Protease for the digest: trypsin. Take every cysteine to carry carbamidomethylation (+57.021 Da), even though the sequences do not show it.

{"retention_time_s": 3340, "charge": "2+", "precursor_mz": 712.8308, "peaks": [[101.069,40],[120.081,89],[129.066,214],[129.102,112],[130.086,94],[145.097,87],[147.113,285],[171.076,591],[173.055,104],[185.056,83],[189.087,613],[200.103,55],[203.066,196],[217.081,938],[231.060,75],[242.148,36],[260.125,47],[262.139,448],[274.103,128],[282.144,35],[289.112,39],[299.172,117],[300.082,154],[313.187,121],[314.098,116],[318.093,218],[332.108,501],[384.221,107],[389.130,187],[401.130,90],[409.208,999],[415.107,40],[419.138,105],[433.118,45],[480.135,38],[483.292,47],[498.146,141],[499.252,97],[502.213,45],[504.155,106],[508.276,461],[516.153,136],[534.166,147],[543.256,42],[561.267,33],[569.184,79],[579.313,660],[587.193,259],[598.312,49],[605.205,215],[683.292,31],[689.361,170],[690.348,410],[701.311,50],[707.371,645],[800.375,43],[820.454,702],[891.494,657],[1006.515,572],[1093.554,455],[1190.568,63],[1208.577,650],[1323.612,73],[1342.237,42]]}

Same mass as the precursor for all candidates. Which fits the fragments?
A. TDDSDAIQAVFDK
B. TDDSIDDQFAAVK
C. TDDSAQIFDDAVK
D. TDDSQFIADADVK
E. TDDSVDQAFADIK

A, TDDSDAIQAVFDK.

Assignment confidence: 99%
Marked peaks:
imm. Q 101.069
imm. F 120.081
y1-H2O 129.102
y1-NH3 130.086
y1 147.113
DS-H2O internal 185.056
a2 189.087
QA internal 200.103
DS internal 203.066
b2 217.081
DD internal 231.060
IQ internal 242.148
y2 262.139
SDA internal 274.103
QAV internal 299.172
DDS-H2O internal 300.082
AIQ internal 313.187
b3-H2O 314.098
DDS internal 318.093
b3 332.108
AIQA internal 384.221
DSDA internal 389.130
b4-H2O 401.130
y3 409.208
b4 419.138
DDSD internal 433.118
y4 508.276
b5-H2O 516.153
b5 534.166
y5 579.313
b6-H2O 587.193
b6 605.205
y6-H2O 689.361
y6-NH3 690.348
y6 707.371
y7 820.454
y8 891.494
y9 1006.515
y10 1093.554
y11-H2O 1190.568
y11 1208.577
y12 1323.612